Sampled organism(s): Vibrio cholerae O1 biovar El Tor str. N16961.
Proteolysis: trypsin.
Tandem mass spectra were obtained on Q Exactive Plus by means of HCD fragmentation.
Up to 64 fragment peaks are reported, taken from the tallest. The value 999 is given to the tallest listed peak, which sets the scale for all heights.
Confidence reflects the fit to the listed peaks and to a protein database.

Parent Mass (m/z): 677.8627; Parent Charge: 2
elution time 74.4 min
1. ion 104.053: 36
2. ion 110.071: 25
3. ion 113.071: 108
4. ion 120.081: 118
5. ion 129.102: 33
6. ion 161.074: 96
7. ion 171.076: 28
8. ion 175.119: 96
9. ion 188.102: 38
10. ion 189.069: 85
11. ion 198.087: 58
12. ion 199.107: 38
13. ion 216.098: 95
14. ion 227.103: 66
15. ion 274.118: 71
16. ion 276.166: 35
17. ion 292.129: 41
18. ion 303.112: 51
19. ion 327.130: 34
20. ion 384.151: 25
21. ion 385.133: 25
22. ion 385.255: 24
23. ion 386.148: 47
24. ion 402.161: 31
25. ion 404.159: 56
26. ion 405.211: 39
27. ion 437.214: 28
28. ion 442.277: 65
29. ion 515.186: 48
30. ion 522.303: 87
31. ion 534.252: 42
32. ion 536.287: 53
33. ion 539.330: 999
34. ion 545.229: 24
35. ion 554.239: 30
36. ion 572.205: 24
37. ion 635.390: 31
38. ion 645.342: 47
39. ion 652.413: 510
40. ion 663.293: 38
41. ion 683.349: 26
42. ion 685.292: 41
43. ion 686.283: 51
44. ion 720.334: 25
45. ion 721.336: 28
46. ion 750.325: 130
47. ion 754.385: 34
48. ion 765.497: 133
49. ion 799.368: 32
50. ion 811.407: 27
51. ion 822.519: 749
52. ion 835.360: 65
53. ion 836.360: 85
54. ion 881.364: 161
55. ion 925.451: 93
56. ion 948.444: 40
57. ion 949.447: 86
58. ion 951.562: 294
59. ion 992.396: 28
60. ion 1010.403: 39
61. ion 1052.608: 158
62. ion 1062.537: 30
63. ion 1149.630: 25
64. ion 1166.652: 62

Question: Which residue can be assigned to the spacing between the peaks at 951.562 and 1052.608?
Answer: Difference 101.046, in line with threonine (T) (residue mass 101.048).

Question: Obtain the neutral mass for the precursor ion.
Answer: 1353.711 Da, from (m/z − 1.00728) × 2.

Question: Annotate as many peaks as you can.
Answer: 175.119: y1 +R, 385.255: y3 +PL, 442.277: y4 +G, 539.330: y5 +P, 652.413: y6 +L, 765.497: y7 +I, 822.519: y8 +G, 951.562: y9 +E, 1052.608: y10 +T, 1166.652: y11 +N, 189.069: b2 +GM, 303.112: b3 +N, 404.159: b4 +T, 522.303: y5-NH3, 635.390: y6-NH3, 1149.630: y11-NH3, 386.148: b4-H2O, 515.186: b5-H2O, 685.292: b7-H2O, 686.283: b7-NH3, 799.368: b8-NH3, 161.074: a2, 188.102: int NT-CO, 198.087: int NT-H2O, 216.098: int NT, 402.161: int NTEG, 104.053: imm M

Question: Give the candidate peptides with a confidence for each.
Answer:
- GMNTEGILPGPLR: firm, 99%

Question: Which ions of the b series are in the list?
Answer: b2, b3 and b4.

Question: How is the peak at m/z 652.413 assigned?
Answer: The ion at m/z 652.413 is y6, corresponding to the last 6 residues (LPGPLR), charge 1+.

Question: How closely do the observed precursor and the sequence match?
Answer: Compared with the calculated m/z (677.8610), the error amounts to +2.5 ppm.

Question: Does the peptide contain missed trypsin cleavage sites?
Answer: No site was missed.